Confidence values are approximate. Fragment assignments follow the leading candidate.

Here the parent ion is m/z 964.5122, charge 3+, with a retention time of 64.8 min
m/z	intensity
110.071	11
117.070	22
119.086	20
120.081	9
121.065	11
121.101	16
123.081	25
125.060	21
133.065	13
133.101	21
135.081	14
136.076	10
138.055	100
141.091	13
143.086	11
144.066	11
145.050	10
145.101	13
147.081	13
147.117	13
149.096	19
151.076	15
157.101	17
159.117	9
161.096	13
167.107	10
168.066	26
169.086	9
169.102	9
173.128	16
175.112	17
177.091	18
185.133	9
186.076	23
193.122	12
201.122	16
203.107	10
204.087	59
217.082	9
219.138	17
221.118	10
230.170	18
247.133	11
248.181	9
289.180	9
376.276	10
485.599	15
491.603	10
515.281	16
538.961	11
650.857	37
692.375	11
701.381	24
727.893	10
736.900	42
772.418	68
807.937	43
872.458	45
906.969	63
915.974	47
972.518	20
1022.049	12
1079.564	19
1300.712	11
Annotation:
cleaved tag 230.170
b11²⁺ 650.857
b12-H2O²⁺ 692.375
b12²⁺ 701.381
b13-H2O²⁺ 727.893
b13²⁺ 736.900
b14²⁺ 772.418
b15²⁺ 807.937
b16²⁺ 872.458
b17-H2O²⁺ 906.969
b17²⁺ 915.974
b18²⁺ 972.518
b19²⁺ 1022.049
b20²⁺ 1079.564
b11 1300.712
Top candidate: [TMT6plex]-RTGPAATTLSDTAAAESLVDSSEVTVI
Reliability: 90%
PTMs: a TMT 6/10/11-plex tag on the N-terminus; Theoretical neutral mass: 2890.4974 Da; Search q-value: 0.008; Protein: Protein disulfide-isomerase (P4hb, P09103); Neutral mass: 2890.515 Da; Termini: one end was not made by the enzyme; Residues whose order the peaks leave open: R1-D11, S21-I27

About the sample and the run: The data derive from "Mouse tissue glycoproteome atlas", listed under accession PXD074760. Sample: Mus musculus. The sample: strain: C57BL/6N; material: small intestine; extract: glycopeptide enriched (ZIC-HILIC); sex: 5 male and 5 female mice plus pooled reference in one TMT set. Cleavage enzyme: trypsin. The measurements used Orbitrap Exploris 240 as the mass spectrometer and HCD for fragmentation.